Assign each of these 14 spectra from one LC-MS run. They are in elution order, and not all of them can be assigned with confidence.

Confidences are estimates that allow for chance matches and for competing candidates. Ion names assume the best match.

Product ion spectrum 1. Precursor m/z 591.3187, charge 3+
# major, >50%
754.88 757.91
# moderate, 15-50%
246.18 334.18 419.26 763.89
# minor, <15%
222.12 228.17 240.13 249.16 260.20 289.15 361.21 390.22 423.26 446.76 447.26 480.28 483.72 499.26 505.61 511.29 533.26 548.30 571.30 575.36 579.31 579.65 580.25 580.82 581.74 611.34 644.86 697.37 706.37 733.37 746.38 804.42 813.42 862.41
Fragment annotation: 246.18 (y2 +VK), 361.21 (y3 +D), 533.26 (y5 +GD), 733.37 (y7 +SI), 862.41 (y8 +E), 644.86 (y12(2+)), 757.91 (y14(2+) +PQ(+0.98)), 505.61 (y14(3+)), 548.30 (y15(3+) +K), 706.37 (b13(2+)), 763.89 (b14(2+) +D), 813.42 (b15(2+) +V), 228.17 (y2-H2O), 240.13 (b2-H2O), 390.22 (b7-H2O(2+)), 446.76 (b8-H2O(2+)), 447.26 (b8-NH3(2+)), 511.29 (b9-H2O(2+)), 611.34 (b11-H2O(2+)), 697.37 (b13-H2O(2+)), 754.88 (b14-H2O(2+)), 804.42 (b15-H2O(2+))
Candidate: EKPQ(+0.98)KGKIESIGDDVK (high, 95%)

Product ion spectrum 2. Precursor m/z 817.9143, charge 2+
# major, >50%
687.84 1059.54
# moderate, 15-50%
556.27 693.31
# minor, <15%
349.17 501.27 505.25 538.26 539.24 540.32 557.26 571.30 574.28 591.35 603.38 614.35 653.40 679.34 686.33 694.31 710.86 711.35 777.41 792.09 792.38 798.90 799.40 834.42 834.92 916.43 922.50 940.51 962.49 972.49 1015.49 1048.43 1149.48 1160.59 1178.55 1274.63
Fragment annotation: 349.17 (y3 +ACR), 505.25 (y5 +GV), 693.31 (y7 +GM), 792.38 (y8 +V), 962.49 (y10 +GI), 1059.54 (y11 +P), 1160.59 (y12 +T), 1274.63 (y13 +N), 574.28 (b6), 940.51 (b10), 556.27 (b6-H2O), 557.26 (b6-NH3), 922.50 (b10-H2O)
Candidate: SGTLNTPGIVGMGVACR picked at isotope +2 (very high, 99%)

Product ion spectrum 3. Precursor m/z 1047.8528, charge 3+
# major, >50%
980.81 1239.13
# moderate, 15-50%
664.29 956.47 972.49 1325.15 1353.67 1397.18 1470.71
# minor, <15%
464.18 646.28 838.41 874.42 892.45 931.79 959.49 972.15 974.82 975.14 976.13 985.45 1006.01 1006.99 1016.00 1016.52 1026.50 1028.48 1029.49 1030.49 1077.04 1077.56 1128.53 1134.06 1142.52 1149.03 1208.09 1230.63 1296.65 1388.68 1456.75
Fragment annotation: 1128.53 (y11), 892.45 (y18(2+)), 956.47 (y20(2+) +GA), 1006.01 (y21(2+) +V), 1077.04 (y23(2+) +AA), 1134.06 (y24(2+) +N), 1239.13 (y26(2+) +PL), 1296.65 (y27(2+) +N(+0.98)), 1325.15 (y28(2+) +G), 1353.67 (y29(2+) +G), 1397.18 (y30(2+) +S), 931.79 (y30(3+)), 1470.71 (y31(2+) +F), 980.81 (y31(3+)), 664.29 (b7), 874.42 (b9 +PL), 1230.63 (y26-NH3(2+)), 1388.68 (y30-NH3(2+)), 646.28 (b7-H2O)
Candidate: TVFSGGN(+0.98)PLNAAVGAGVLTLGDSHGGAIEQCAR picked at isotope +1 (high, 90%)

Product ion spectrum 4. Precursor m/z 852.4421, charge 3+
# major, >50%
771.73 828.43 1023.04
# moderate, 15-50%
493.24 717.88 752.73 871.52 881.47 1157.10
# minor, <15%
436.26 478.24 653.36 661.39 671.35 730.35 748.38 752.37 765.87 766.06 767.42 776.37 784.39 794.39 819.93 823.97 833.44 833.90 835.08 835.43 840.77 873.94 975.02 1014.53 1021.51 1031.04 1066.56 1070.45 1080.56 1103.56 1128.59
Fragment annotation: 661.39 (y7), 871.52 (y9 +PI), 436.26 (y9(2+)), 653.36 (y12(2+) +DRY), 717.88 (y13(2+) +E), 767.42 (y14(2+) +V), 823.97 (y15(2+) +L), 881.47 (y16(2+) +D), 1023.04 (y18(2+) +PW), 1128.59 (y20(2+) +PN), 752.73 (y20(3+)), 1157.10 (y21(2+) +G), 771.73 (y21(3+)), 1014.53 (y18-NH3(2+)), 493.24 (b5-H2O), 776.37 (b7-H2O), 1103.56 (b10-H2O), 752.37 (b13-H2O(2+)), 833.90 (b14-H2O(2+))
Candidate: Q(+0.98)LGPNPWDLVEDRYPIGTIVSGK (moderate, 65%) or QLGPNPWDLVEDRYPIGTIVSGK picked at isotope +1 (very low, 20%) or anything else (very low, 15%)

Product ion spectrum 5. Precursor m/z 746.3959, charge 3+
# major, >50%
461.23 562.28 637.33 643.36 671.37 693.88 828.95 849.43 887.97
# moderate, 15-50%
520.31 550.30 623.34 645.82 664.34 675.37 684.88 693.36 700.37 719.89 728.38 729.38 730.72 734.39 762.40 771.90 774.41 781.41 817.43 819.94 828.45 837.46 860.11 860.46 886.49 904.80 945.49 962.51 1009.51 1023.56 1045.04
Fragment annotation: 461.23 (y4), 562.28 (y5 +T), 675.37 (y6 +I), 762.40 (y7 +S), 849.43 (y8 +S), 962.51 (y9 +L), 637.33 (b12(2+)), 693.88 (b13(2+) +L), 837.46 (b16(2+) +SSI), 887.97 (b17(2+) +T), 1009.51 (b19(2+) +NE), 1045.04 (b20(2+) +A), 945.49 (y9-NH3), 684.88 (b13-H2O(2+)), 728.38 (b14-H2O(2+)), 771.90 (b15-H2O(2+)), 828.45 (b16-H2O(2+)), 828.95 (b16-H2O(2+) iso1)
Candidate: SSVSNLKEVTDILSSITNEAK picked at isotope +2 (high, 90%)

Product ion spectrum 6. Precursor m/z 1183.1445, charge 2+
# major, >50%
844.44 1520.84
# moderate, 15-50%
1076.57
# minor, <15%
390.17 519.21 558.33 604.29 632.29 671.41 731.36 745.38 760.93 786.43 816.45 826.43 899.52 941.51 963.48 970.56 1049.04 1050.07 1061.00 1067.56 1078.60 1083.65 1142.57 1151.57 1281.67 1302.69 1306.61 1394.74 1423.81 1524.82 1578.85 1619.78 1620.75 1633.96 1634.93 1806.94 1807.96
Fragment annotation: 558.33 (y6), 671.41 (y7 +I), 786.43 (y8 +D), 899.52 (y9 +L), 970.56 (y10 +A), 1083.65 (y11 +I), 1423.81 (y14 +PGW), 1520.84 (y15 +P), 760.93 (y15(2+)), 1633.96 (y16 +I), 1076.57 (y20(2+)), 731.36 (b6), 844.44 (b7 +I), 941.51 (b8 +P), 1281.67 (b11 +PGW), 1394.74 (b12 +I), 1578.85 (b14 +AL), 1806.94 (b16 +DI), 1067.56 (y20-H2O(2+)), 826.43 (b7-H2O), 816.45 (a7), 390.17 (int. PYQ(+0.98)), 519.21 (int. PYQ(+0.98)E), 632.29 (int. PYQ(+0.98)EI)
Candidate: IVPYQ(+0.98)EIPPGWIALDIGPASVK picked at isotope +1 (high, 90%)

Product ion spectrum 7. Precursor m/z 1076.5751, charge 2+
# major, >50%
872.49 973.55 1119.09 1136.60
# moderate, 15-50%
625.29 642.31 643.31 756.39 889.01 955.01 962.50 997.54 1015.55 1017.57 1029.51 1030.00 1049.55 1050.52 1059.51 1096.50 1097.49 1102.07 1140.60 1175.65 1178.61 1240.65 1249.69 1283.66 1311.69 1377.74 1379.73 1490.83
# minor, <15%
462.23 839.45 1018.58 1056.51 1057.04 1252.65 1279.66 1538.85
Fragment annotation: 872.49 (y8), 973.55 (y9 +T), 1136.60 (y10 +Y), 1249.69 (y11 +I), 1377.74 (y12 +Q), 1490.83 (y13 +L), 955.01 (y17(2+)), 1015.55 (b9), 1178.61 (b10 +Y), 1279.66 (b11 +T), 643.31 (b6-H2O), 756.39 (b7-H2O), 997.54 (b9-H2O)
Candidate: EIGPTYLQIYTPCILEIGK picked at isotope +1 (high, 90%)

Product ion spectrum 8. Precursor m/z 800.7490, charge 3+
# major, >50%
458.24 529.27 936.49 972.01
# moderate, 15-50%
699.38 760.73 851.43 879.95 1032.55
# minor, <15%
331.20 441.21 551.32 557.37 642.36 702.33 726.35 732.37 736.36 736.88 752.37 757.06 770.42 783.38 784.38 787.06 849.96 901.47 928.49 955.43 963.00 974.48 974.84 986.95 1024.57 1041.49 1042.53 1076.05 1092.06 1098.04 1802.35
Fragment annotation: 458.24 (y4), 529.27 (y5 +A), 642.36 (y6 +L), 699.38 (y7 +G), 736.88 (y14(2+)), 849.96 (y16(2+) +LL), 702.33 (b7), 928.49 (b9 +LL), 1042.53 (b10 +N), 441.21 (y4-NH3)
Candidate: LQ(+0.98)SGDTVLLNEAFNVVGLAPGER (moderate, 80%) or anything else (very low, 20%)

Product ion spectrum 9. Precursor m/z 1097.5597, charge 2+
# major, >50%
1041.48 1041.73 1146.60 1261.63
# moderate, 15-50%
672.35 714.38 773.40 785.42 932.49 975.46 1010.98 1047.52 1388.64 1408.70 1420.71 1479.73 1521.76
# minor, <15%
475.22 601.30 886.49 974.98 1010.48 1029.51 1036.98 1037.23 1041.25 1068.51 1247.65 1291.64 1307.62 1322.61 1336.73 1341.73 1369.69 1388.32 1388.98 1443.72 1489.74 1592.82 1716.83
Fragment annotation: 672.35 (y6), 773.40 (y7 +T), 886.49 (y8 +L), 1146.60 (y10 +PY), 1261.63 (y11 +D), 1408.70 (y12 +F), 1479.73 (y13 +A), 1592.82 (y14 +I), 601.30 (b6), 714.38 (b7 +I), 785.42 (b8 +A), 932.49 (b9 +F), 1047.52 (b10 +D), 1307.62 (b12 +PY), 1420.71 (b13 +L), 1521.76 (b14 +T), 1029.51 (b10-H2O)
Candidate: GIAMN(+0.98)IIAFDPYLTPEVAEK picked at isotope +1 (high, 90%)

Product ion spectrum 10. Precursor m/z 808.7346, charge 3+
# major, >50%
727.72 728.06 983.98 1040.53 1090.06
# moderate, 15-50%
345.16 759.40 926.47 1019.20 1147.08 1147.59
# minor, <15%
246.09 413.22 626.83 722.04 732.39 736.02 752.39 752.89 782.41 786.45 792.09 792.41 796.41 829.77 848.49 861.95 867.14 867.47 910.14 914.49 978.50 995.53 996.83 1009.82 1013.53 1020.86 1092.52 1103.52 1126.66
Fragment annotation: 626.83 (y10(2+)), 861.95 (y14(2+)), 926.47 (y15(2+) +Q(+0.98)), 983.98 (y16(2+) +D), 1040.53 (y17(2+) +L), 1090.06 (y18(2+) +V), 1147.08 (y19(2+) +N), 246.09 (b2 +MN), 345.16 (b3 +V), 1147.59 (y19(2+) iso1)
Candidate: MNVLDQ(+0.98)VEQ(+0.98)LYFKENPIDVK (high, 85%) or MNVLDQ(+0.98)VEQLYFKEN(+0.98)PIDVK (very low, 5%)

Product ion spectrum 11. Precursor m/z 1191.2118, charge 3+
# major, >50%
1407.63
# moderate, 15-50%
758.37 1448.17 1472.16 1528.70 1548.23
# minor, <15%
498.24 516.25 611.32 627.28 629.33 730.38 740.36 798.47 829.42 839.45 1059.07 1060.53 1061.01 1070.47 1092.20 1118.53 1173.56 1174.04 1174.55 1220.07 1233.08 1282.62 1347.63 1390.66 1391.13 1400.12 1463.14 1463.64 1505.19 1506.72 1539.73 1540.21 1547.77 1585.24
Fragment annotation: 829.42 (y15(2+)), 1061.01 (y19(2+)), 1118.53 (y20(2+) +D), 1233.08 (y22(2+) +TQ), 1282.62 (y23(2+) +V), 1390.66 (y25(2+) +SE), 1548.23 (y28(2+) +SID), 1448.17 (b27(2+)), 1173.56 (y21-H2O(2+)), 1174.04 (y21-NH3(2+)), 1539.73 (y28-NH3(2+))
Candidate: SSSTISIDSEVTQDSFNN(+0.98)GIVHEITTMELAGMR picked at isotope +1 (very low, 35%) or anything else (moderate, 65%)

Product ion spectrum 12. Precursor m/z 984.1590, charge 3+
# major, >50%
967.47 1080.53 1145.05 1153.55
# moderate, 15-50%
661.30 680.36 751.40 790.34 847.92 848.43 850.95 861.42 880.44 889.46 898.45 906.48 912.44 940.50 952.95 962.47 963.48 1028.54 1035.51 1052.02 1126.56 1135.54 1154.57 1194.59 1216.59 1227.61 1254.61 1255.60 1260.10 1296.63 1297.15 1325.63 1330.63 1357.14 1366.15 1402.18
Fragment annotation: none made
Candidate: unknown

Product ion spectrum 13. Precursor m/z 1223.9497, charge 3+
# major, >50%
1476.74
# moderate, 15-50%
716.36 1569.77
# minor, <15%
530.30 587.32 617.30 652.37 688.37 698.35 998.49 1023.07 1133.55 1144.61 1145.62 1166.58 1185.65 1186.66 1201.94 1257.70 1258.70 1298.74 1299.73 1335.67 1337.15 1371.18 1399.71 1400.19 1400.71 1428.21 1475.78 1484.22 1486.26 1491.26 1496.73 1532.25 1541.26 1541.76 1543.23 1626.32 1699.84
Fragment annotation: 1335.67 (y25(2+)), 1371.18 (y26(2+) +A), 1399.71 (y27(2+) +G), 1428.21 (y28(2+) +G), 1476.74 (y29(2+) +P), 1541.26 (y30(2+) +E), 1569.77 (y31(2+) +G), 1626.32 (y32(2+) +L), 1699.84 (y33(2+) +M(+15.99)), 1133.55 (y33(3+)), 1166.58 (y34(3+) +V), 530.30 (b5), 587.32 (b6 +G), 716.36 (b7 +E), 998.49 (b11), 1532.25 (y30-H2O(2+)), 652.37 (b7-CH4SO), 698.35 (b7-H2O), 688.37 (a7), 1201.94 (prec-CH4SO(3+)), 1541.76 (y30(2+) iso1)
Candidate: AVVM(+15.99)LGEPGGAYEEQVADLITSGGFDKPVAAFISGR picked at isotope +2 (high, 90%)

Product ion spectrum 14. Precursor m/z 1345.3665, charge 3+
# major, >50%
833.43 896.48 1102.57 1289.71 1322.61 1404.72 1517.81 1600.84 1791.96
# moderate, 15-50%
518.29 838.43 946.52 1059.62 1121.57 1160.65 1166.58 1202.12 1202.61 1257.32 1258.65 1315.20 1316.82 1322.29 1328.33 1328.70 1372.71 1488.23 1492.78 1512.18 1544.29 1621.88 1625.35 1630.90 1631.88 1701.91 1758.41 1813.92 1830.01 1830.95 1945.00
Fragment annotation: 518.29 (y5), 833.43 (y8 +SLD), 946.52 (y9 +I), 1059.62 (y10 +L), 1160.65 (y11 +T), 1289.71 (y12 +E), 1404.72 (y13 +D), 1517.81 (y14 +I), 1630.90 (y15 +L), 1701.91 (y16 +A), 1830.01 (y17 +Q), 1945.00 (y18 +D), 1121.57 (y21(2+) +PAE), 1625.35 (y31(2+)), 1621.88 (b15), 1791.96 (b17 +GL), 896.48 (b17(2+)), 1102.57 (b21(2+)), 1166.58 (b22(2+) +Q), 1202.12 (b23(2+) +A), 1258.65 (b24(2+) +L), 1315.20 (b25(2+) +I), 1372.71 (b26(2+) +D), 1544.29 (b29(2+) +ETL), 1600.84 (b30(2+) +I), 1758.41 (b33(2+) +SLD), 1202.61 (b23(2+) iso1)
Candidate: KAIENVEGPIRDAVEGLPAEDQALIDETLISLDGSLNK picked at isotope +1 (high, 90%)

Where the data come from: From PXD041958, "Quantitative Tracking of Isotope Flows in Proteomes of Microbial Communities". Sample details: organism: acid mine drainage microbial community; material: biofilm; time: time point 0; setting: laboratory bioreactor, 40 °C, aerobic. The protease used was trypsin. Acquisition: CID on LTQ Orbitrap Velos.